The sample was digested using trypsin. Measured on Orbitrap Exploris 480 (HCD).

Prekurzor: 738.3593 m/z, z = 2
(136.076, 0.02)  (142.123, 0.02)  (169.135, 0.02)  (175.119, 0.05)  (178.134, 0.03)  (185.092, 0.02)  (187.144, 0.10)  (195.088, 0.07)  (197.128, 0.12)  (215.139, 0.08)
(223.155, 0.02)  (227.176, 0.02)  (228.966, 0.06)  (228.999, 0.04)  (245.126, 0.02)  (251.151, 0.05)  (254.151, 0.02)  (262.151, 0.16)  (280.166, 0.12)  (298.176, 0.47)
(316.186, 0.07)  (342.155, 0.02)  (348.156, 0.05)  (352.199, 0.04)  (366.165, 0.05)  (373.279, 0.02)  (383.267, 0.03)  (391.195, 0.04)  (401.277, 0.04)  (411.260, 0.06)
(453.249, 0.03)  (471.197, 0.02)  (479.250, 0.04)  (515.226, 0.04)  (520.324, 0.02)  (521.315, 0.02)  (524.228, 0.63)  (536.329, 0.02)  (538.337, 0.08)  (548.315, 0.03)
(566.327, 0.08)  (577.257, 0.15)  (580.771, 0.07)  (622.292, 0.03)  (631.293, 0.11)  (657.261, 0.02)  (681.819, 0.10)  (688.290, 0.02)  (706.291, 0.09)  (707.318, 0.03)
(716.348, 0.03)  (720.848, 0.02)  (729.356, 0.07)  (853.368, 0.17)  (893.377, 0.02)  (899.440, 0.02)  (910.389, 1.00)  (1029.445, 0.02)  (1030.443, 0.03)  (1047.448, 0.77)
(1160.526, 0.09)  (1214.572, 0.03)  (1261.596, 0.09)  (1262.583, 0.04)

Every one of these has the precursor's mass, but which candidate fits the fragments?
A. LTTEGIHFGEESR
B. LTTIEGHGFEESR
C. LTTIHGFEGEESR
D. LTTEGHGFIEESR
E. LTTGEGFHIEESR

Option C, LTTIHGFEGEESR.

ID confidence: 99%
Peak labels: 175.119 is y1, 187.144 is a2, 195.088 is HG internal, 197.128 is b2-H2O, 215.139 is b2, 223.155 is IH-CO internal, 245.126 is y2-NH3, 251.151 is IH internal, 262.151 is y2, 298.176 is b3-H2O, 316.186 is b3, 342.155 is HGF internal, 352.199 is TIH internal, 391.195 is y3, 411.260 is b4-H2O, 453.249 is TTIH internal, 471.197 is HGFE internal, 515.226 is y9-H2O++, 524.228 is y9++, 538.337 is a5, 548.315 is b5-H2O, 566.327 is b5, 577.257 is y5, 580.771 is y10++, 622.292 is y11-H2O++, 631.293 is y11++, 681.819 is y12++, 688.290 is y6-H2O, 729.356 is parent-H2O++, 853.368 is y7, 910.389 is y8, 1029.445 is y9-H2O, 1047.448 is y9, 1160.526 is y10, 1214.572 is b11